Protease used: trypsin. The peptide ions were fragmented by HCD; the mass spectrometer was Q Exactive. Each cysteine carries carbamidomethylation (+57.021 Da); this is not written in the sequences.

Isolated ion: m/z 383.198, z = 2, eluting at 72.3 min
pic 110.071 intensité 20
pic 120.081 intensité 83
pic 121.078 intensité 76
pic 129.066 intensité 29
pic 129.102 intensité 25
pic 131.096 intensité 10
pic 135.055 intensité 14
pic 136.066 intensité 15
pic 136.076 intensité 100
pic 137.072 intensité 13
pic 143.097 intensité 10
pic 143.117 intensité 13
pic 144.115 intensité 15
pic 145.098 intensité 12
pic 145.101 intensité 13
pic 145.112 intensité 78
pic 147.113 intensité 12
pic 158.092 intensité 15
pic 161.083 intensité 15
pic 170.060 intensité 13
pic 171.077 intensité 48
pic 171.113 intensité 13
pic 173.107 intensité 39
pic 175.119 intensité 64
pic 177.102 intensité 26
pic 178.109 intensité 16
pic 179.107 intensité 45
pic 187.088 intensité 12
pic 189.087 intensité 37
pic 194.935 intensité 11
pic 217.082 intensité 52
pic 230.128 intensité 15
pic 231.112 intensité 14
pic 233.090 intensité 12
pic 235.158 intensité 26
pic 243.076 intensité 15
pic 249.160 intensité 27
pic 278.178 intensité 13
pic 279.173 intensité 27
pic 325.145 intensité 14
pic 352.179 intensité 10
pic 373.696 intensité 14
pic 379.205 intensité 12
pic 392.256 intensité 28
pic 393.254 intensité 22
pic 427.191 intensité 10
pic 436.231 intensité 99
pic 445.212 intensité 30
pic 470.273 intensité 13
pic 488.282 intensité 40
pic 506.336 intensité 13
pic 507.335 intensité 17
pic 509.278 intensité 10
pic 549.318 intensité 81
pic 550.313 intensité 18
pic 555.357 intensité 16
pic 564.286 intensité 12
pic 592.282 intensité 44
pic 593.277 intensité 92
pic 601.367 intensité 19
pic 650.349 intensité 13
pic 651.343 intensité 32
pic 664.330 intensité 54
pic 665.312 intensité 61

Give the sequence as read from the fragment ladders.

The precursor ion at m/z 383.198 carries charge 2+, so its neutral mass is 764.381 Da.

y ladder as read from the C-terminus, with water plus a proton (19.018) as the base:
y1 175.119: +156.101 = R
y3 379.205: +204.086 = a gap that could be F + G
y4 436.231: +57.026 = G
y5 549.318: +113.087 = L/I
y6 664.330: +115.012 = D
Delta mass, final y ion to intact peptide (MH+): 101.06 = T

The steps fix TDLG<204.086>R, where a mass stands for residues that they leave open. L stands for leucine or isoleucine, which have the same mass.

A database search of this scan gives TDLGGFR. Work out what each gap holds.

The gap of 204.086 is GF, calculated 204.090.
The peptide's calculated mass is 764.382 Da.

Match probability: 0.98
What each peak is: 120.081 [imm. F], 158.092 [y1-NH3], 175.119 [y1], 189.087 [a2], 217.082 [b2], 379.205 [y3], 436.231 [y4], 549.318 [y5], 664.330 [y6]